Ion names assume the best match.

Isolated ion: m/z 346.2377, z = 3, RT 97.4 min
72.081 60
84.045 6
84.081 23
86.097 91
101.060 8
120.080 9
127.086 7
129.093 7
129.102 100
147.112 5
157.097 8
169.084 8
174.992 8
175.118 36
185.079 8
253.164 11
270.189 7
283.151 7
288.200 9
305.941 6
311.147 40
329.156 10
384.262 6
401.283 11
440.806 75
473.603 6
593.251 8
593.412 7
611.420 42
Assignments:
  72.081 V immonium
  86.097 L/I immonium
  129.102 a2
  157.097 b2
  175.118 y1
  253.164 b5-H2O 2+
  270.189 y2-H2O
  288.200 y2
  384.262 y6 2+
  401.283 y3
  440.806 y7 2+
  611.420 y5
Candidate sequences:
1. GVLRPILLR - high
Formula: C48H89N15O10; Calculated mass: 1035.6917 Da; Backbone bonds with an ion: 6 of 8; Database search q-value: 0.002; Organism: Saccharomyces cerevisiae

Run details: The sample comes from Saccharomyces cerevisiae. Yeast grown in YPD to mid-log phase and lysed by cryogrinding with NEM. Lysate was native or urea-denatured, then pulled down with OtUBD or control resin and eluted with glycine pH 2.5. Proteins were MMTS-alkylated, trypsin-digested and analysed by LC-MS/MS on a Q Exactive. Recorded for this sample: material: whole cell lysate, affinity pulldown eluate; medium: YPD; time: mid-exponential phase. Digestion enzyme: trypsin. Acquisition was done on Q Exactive.